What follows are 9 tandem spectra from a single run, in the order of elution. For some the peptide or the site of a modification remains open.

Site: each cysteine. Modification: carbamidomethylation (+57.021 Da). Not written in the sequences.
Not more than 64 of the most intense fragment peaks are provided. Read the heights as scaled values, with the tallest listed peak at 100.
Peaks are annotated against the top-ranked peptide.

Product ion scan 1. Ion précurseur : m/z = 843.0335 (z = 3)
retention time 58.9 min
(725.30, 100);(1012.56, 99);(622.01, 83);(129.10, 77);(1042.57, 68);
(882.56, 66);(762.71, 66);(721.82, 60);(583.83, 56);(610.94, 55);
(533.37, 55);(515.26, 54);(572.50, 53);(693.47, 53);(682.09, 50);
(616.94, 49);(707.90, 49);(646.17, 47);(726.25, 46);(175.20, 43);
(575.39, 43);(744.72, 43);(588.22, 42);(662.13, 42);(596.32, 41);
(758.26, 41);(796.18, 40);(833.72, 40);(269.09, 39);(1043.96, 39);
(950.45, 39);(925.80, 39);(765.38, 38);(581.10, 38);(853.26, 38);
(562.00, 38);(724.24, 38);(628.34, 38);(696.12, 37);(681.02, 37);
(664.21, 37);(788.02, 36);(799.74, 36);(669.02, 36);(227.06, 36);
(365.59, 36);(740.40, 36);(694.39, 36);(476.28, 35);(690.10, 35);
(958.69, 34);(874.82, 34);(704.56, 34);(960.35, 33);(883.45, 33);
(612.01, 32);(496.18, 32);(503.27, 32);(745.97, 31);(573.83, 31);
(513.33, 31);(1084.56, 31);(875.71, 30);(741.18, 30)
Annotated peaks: 175.20 -> y1; 496.18 -> b4; 588.22 -> y5; 610.94 -> y11(2+); 725.30 -> y6 or y13(2+); 758.26 -> b13(2+); 882.56 -> y16(2+); 1012.56 -> y9
Best hit: KT[Phospho]SVS[Phospho]TNAENDHASSLHEGNLR [0.25] / KTS[Phospho]VS[Phospho]TNAENDHASSLHEGNLR [0.20] / KT[Phospho]SVST[Phospho]NAENDHASSLHEGNLR [0.15] / KTS[Phospho]VST[Phospho]NAENDHASSLHEGNLR [0.10] / none of these [0.30]

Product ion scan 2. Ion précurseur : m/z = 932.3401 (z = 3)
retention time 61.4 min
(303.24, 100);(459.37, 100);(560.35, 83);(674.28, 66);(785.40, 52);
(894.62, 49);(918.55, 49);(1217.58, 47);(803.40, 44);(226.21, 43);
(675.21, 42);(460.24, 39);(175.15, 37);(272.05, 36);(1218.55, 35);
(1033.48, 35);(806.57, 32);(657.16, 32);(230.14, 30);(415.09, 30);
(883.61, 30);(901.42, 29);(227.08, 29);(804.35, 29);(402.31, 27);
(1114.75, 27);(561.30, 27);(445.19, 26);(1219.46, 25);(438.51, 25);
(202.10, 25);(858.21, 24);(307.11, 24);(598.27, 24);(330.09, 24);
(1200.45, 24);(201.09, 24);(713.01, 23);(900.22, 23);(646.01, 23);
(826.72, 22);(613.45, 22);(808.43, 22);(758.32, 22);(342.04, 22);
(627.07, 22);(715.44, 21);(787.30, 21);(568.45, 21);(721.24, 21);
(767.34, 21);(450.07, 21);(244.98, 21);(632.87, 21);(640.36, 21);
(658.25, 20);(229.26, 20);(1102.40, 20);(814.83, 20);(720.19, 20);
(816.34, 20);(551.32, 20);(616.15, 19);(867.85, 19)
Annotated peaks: 175.15 -> y1; 201.09 -> b2-H2O; 230.14 -> y4(2+); 303.24 -> y2; 402.31 -> y3; 450.07 -> b4; 459.37 -> y4; 460.24 -> y4 M+1; 560.35 -> y5; 561.30 -> y5 M+1; 674.28 -> y6 or b12-H2O(2+); 785.40 -> y7-H2O; 803.40 -> y7; 804.35 -> y7 M+1; 894.62 -> y15(2+); 901.42 -> y8-NH3; 918.55 -> y8; 1033.48 -> y9; 1200.45 -> y10; 1217.58 -> y11-H3PO4; 1218.55 -> y11-H3PO4 M+1
Best hit: MSACNSNENNENDDS[Phospho]DDENTGVQR [0.95]
Intensity explained: 47%
Taxon: Saccharomyces cerevisiae

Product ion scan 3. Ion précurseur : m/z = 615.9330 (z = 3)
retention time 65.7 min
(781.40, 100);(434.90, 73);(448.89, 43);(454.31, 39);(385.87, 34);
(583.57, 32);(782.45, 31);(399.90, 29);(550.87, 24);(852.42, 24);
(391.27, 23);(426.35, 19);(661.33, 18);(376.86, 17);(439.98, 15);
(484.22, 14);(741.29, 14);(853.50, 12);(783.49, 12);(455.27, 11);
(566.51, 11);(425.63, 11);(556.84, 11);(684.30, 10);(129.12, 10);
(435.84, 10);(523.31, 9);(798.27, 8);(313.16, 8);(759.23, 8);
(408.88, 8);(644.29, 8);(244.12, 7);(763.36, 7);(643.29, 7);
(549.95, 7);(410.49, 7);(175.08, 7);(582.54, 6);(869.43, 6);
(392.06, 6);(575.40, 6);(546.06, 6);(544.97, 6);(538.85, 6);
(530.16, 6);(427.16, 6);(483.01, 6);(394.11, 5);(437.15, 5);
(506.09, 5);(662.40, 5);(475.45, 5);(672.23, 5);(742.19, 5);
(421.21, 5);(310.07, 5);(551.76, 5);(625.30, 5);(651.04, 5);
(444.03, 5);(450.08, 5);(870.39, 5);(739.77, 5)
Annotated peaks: 129.12 -> a1; 175.08 -> y1; 313.16 -> b3-H3PO4; 391.27 -> y7-H3PO4(2+); 394.11 -> b3-NH3; 399.90 -> b7-H3PO4(2+); 437.15 -> y3-H2O; 448.89 -> b7(2+); 454.31 -> y4-H3PO4; 484.22 -> b8(2+) or b9-H3PO4(2+); 538.85 -> y10-H3PO4(2+); 583.57 -> precursor-H3PO4(3+); 661.33 -> b6-H3PO4; 662.40 -> b6-H3PO4 M+1; 672.23 -> b5; 684.30 -> y6-H3PO4; 741.29 -> b6-H2O; 759.23 -> b6; 781.40 -> y7-H3PO4; 798.27 -> b7-H3PO4; 852.42 -> y8-H3PO4; 853.50 -> y8-H3PO4 M+1; 869.43 -> b8-H3PO4
Best hit: RSS[Phospho]FNSHAPTEPIS[Phospho]R [0.50] / RS[Phospho]SFNSHAPTEPIS[Phospho]R [0.40] / RSS[Phospho]FNSHAPT[Phospho]EPISR [0.05]
Taxon: Saccharomyces cerevisiae

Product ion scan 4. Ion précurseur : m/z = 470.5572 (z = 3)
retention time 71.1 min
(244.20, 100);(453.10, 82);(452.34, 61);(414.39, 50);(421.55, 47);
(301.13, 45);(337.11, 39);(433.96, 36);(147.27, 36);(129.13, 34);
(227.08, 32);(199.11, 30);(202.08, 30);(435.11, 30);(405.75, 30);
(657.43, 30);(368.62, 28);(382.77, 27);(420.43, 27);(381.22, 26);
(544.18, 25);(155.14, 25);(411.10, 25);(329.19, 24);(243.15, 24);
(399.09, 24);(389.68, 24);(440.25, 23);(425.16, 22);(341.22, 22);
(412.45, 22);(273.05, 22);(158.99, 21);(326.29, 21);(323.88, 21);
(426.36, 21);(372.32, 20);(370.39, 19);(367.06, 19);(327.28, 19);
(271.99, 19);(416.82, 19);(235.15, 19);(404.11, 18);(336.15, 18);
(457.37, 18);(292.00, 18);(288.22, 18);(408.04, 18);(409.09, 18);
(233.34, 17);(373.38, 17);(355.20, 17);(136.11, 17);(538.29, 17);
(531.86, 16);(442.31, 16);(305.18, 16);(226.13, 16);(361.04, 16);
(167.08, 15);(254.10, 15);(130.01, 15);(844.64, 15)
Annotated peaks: 129.13 -> y1-H2O; 136.11 -> immonium Y; 147.27 -> y1; 202.08 -> b2; 226.13 -> y2-H2O; 244.20 -> y2; 329.19 -> y5(2+); 381.22 -> y3; 433.96 -> b8(2+); 453.10 -> b4-NH3; 544.18 -> y4; 657.43 -> y5
Best hit: SNTS[Phospho]PSVLYHPK [0.45] / SNT[Phospho]SPSVLYHPK [0.30] / S[Phospho]NTSPSVLYHPK [0.20] / SNTSPS[Phospho]VLYHPK [0.05]
Taxon: Saccharomyces cerevisiae

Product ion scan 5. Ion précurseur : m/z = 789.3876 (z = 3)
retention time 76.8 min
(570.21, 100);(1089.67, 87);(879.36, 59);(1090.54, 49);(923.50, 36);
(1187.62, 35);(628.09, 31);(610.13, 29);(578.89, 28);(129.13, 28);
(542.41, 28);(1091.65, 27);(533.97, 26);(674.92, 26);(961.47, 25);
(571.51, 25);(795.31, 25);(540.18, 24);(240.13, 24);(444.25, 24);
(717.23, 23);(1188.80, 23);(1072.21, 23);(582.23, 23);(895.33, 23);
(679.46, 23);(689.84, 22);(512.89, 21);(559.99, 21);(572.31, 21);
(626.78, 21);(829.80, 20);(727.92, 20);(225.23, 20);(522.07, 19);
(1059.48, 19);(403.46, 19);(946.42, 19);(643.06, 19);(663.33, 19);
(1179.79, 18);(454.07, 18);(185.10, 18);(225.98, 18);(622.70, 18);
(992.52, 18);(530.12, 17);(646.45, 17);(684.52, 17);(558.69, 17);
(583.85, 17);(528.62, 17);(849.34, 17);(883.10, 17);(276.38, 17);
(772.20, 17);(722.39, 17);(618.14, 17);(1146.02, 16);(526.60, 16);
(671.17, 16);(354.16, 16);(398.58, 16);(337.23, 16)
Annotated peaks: 129.13 -> a1; 337.23 -> b3-H2O; 444.25 -> y4-H3PO4; 526.60 -> b9(2+); 542.41 -> y4; 570.21 -> b5; 722.39 -> y12(2+); 795.31 -> b7; 879.36 -> y8-H3PO4; 923.50 -> b8; 992.52 -> y9-H3PO4; 1089.67 -> y10-H3PO4; 1179.79 -> b10; 1187.62 -> y10; 1188.80 -> y10 M+1
Best hit: RPTSQPQQQQPLYNASLSS[Phospho]R [0.50] / RPTSQPQQQQPLYNASLS[Phospho]SR [0.25] / RPTSQPQQQQPLYNAS[Phospho]LSSR [0.10]
Taxon: Saccharomyces cerevisiae

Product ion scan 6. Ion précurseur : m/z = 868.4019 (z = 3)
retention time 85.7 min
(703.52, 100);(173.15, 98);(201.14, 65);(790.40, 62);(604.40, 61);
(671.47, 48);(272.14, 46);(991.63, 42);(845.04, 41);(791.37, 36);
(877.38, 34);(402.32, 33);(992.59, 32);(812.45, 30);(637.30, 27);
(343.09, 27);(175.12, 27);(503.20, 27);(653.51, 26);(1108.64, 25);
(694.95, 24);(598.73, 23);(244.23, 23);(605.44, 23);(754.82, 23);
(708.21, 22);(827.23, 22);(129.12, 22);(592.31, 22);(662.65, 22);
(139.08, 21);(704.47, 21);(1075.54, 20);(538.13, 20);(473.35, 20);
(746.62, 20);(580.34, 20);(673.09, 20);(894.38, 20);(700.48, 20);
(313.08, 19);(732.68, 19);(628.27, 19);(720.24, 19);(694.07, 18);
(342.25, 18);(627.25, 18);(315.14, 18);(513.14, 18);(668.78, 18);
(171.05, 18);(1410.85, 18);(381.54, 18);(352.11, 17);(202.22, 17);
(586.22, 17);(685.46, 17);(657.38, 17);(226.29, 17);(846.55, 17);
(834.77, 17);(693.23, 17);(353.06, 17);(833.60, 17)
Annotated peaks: 173.15 -> a2; 175.12 -> y1; 201.14 -> b2; 244.23 -> a3; 272.14 -> b3; 343.09 -> b4; 402.32 -> y3; 503.20 -> y4; 586.22 -> b6; 604.40 -> y5; 605.44 -> y5 M+1; 668.78 -> y12(2+); 685.46 -> y6-H2O; 703.52 -> y6; 704.47 -> y6 M+1; 790.40 -> y7; 791.37 -> y7 M+1; 877.38 -> y8; 991.63 -> y9; 992.59 -> y9 M+1
Best hit: TVAADQSATAPSS[Phospho]PTM[Oxidation]NSSVTTINR [0.60] / TVAADQSATAPS[Phospho]SPTM[Oxidation]NSSVTTINR [0.25] / TVAADQSAT[Phospho]APSSPTM[Oxidation]NSSVTTINR [0.05]
Taxon: Saccharomyces cerevisiae

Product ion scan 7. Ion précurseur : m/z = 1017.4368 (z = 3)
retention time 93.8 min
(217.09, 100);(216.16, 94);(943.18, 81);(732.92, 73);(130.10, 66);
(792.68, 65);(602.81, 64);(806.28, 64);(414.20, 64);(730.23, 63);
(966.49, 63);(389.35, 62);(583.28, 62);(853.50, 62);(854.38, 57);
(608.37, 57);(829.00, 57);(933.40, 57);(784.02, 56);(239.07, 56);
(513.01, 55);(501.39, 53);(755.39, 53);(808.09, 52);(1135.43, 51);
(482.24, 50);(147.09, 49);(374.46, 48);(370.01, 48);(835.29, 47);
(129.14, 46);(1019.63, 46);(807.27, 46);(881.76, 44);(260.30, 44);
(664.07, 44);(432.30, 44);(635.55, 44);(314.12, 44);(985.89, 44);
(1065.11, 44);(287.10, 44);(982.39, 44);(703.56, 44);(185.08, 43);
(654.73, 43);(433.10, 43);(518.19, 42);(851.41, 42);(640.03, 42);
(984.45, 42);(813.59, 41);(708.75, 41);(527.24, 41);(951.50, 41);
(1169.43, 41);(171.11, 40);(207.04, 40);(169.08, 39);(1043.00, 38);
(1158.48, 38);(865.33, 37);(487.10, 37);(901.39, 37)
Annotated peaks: 129.14 -> y1-H2O; 147.09 -> y1; 216.16 -> b2; 260.30 -> y2; 389.35 -> y3; 432.30 -> b4; 518.19 -> y4
Best hit: NTDTIASEVHEGDNHSNNLGS[Phospho]MEEEIK [0.50] / NTDTIASEVHEGDNHS[Phospho]NNLGSMEEEIK [0.35] / NTDTIAS[Phospho]EVHEGDNHSNNLGSMEEEIK [0.10]
Taxon: Saccharomyces cerevisiae

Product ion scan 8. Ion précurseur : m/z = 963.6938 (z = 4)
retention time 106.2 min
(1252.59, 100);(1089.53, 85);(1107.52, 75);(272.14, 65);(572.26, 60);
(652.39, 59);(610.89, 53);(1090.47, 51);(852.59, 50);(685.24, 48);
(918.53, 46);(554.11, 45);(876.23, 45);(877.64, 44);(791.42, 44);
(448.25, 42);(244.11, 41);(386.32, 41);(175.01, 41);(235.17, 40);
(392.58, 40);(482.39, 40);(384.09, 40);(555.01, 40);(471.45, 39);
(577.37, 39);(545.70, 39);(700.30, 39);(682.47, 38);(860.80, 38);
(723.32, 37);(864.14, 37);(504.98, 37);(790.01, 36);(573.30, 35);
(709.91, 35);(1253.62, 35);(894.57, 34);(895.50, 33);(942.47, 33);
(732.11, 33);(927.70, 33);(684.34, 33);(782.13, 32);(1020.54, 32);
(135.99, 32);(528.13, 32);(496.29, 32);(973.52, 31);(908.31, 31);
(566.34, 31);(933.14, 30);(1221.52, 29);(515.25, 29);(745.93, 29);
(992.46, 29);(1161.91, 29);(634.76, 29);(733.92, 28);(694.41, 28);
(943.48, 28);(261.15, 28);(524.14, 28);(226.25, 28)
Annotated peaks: 135.99 -> immonium Y; 175.01 -> y1; 235.17 -> b2; 272.14 -> y2; 386.32 -> y3; 504.98 -> b9(2+); 515.25 -> y4; 524.14 -> b5; 572.26 -> y5; 610.89 -> b11(2+); 652.39 -> b6; 700.30 -> y6; 894.57 -> b8; 942.47 -> y8; 1089.53 -> y9; 1090.47 -> y9 M+1; 1107.52 -> b10; 1252.59 -> y10; 1253.62 -> y10 M+1
Best hit: HPTSTQNQNVLLNEQFS[Phospho]PNNQQYFQNQGENPR [0.98]
Intensity explained: 37%
Taxon: Saccharomyces cerevisiae

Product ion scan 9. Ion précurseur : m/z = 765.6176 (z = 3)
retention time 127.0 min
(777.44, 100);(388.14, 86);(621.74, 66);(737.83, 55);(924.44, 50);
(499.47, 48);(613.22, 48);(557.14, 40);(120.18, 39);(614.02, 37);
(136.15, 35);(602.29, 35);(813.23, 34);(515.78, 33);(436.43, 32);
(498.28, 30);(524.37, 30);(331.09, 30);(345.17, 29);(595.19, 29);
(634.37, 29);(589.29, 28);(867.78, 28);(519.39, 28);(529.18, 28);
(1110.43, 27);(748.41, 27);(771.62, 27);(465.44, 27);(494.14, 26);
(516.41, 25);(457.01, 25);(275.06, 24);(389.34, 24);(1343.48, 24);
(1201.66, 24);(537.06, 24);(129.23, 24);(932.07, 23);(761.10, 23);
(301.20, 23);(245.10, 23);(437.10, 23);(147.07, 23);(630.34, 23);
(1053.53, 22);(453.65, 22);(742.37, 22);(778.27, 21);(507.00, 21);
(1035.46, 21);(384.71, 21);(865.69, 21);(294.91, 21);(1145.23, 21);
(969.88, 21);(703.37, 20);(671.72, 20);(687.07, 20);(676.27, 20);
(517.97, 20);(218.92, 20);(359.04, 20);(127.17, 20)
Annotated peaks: 120.18 -> immonium F; 147.07 -> y1; 218.92 -> b2; 331.09 -> y3; 388.14 -> y4; 613.22 -> b10-H2O(2+) or y6-NH3; 630.34 -> y6; 777.44 -> y7; 778.27 -> y7 M+1; 924.44 -> y8; 1035.46 -> y9-NH3; 1145.23 -> b10-H3PO4
Best hit: FADS[Phospho]DS[Phospho]EDESQFFNQGPSK [0.50] / FADS[Phospho]DSEDES[Phospho]QFFNQGPSK [0.30] / FADSDS[Phospho]EDES[Phospho]QFFNQGPSK [0.20]
Taxon: Saccharomyces cerevisiae

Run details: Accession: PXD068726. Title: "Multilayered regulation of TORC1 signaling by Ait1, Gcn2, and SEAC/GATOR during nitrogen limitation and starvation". Sample source (organism): Saccharomyces cerevisiae. The study examines how the TORC1 regulators Ait1, Gcn2 and SEAC/GATOR tune TORC1 signalling in budding yeast as cells shift from glutamine to proline medium and then to complete nitrogen starvation. Phosphoproteomics, with total protein measured from the enrichment flow-through, is compared across mutant strains and nitrogen conditions. The peptides result from digestion with trypsin. The peptides were measured on Orbitrap Fusion Lumos. Expect fragment mass errors of up to 0.5 m/z.